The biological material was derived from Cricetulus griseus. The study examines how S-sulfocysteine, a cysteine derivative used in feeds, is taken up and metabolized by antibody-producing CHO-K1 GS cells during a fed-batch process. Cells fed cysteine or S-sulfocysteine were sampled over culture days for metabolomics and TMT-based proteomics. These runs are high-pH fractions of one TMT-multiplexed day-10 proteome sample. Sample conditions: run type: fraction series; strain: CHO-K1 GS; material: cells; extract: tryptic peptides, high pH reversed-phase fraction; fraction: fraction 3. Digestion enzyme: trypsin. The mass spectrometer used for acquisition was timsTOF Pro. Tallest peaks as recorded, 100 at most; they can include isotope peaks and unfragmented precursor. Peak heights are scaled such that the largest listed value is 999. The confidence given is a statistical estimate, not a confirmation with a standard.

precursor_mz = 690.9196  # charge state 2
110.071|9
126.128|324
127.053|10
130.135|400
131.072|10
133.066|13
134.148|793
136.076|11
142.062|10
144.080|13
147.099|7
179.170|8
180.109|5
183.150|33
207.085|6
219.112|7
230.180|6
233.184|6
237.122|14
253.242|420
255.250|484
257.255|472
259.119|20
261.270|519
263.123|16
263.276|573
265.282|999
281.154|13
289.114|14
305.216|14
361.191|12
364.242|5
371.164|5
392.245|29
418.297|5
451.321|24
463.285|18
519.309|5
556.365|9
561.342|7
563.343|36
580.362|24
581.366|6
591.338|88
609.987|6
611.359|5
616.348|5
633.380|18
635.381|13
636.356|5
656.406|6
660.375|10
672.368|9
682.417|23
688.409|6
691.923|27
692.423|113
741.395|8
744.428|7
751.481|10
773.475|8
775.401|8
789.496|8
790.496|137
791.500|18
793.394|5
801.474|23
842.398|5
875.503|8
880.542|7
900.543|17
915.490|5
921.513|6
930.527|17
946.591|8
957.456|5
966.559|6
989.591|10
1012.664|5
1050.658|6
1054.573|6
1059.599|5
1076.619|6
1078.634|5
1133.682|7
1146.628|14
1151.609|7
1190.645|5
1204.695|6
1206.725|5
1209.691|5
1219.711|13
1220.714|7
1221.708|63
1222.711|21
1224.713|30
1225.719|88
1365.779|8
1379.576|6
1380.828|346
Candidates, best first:
- [+304.2071]-SAQPIEK[+304.2071] 0.90
PTMs: a TMTpro tag on the N-terminus and a TMTpro tag on K7; Chemical formula: C49[13C]14H107N11[15N]4O18; Monoisotopic mass: 1379.8270 Da; Share of listed intensity explained: 35%; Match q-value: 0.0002; Neutral mass: 1379.825 Da; Order not fixed by the main ion series: P4-I5
Ion assignments:
tag reporter: 126.128
tag reporter: 130.135
tag reporter: 134.148
whole tag: 305.216
b1: 392.245
y1: 451.321
b2: 463.285
a3: 563.343
y2: 580.362
y2 iso1: 581.366
b3: 591.338
precursor-NH3++: 682.417
y4-NH3: 773.475
y4: 790.496
y4 iso1: 791.500
b5: 801.474
y5-H2O: 900.543
b6: 930.527
y6: 989.591
precursor: 1380.828